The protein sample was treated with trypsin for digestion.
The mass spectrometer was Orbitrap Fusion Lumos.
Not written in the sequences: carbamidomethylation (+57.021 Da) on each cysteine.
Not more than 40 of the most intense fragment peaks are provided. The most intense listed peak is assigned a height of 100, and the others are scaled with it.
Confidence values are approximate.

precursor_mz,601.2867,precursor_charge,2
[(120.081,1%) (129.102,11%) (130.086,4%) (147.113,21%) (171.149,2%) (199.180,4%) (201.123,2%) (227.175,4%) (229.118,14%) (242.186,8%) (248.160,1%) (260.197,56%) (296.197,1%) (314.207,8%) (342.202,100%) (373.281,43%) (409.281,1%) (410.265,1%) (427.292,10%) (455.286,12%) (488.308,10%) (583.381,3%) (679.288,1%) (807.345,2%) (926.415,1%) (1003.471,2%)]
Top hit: DRFMEQFTK (90%)
Mods: none
Chemical formula: C53H80N14O16S
Precursor mass error: -0.7 ppm
Share of listed intensity explained: 13%
Backbone bonds with an ion: 4 of 8
Measured neutral mass: 1200.559 Da
Residues whose order the peaks leave open: D1-E5
Assigned peaks: {"y1": 147.113, "y2": 248.160, "b5": 679.288, "b6": 807.345, "y1-H2O": 129.102, "y1-NH3": 130.086, "imm. F": 120.081}